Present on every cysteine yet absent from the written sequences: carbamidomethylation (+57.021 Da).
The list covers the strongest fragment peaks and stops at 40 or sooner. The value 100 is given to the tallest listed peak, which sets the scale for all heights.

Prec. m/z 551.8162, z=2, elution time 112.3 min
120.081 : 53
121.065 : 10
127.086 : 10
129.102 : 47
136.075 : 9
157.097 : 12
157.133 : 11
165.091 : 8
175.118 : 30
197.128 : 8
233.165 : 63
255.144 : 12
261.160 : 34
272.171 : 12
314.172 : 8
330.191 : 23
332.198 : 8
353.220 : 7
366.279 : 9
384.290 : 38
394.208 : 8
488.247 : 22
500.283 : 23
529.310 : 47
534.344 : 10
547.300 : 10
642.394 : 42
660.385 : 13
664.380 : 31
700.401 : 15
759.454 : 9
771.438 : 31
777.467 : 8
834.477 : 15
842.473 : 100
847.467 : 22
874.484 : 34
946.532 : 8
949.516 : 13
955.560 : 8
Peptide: FLAELGSLPR (99%)
Modifications: none
Bond coverage: 7 of 9
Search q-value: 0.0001
Neutral mass: 1101.618 Da
Matched peaks: [(842.473, "y8"), (233.165, "a2"), (120.081, "imm. F"), (529.310, "y5"), (642.394, "y6"), (261.160, "b2"), (771.438, "y7"), (175.118, "y1"), (255.144, "y2-NH3"), (272.171, "y2"), (955.560, "y9"), (314.172, "internal LAE"), (332.198, "b3")]
Likely co-fragmented peptide: VKDVIIMAGR/2 at m/z 551.33, with y5 547.300, y6 660.385, y7 759.454, y8 874.484

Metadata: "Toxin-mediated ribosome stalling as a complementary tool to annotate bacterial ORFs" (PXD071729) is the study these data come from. Source species: Mycobacterium tuberculosis H37Rv. Digestion: trypsin. Instrument | Orbitrap Eclipse.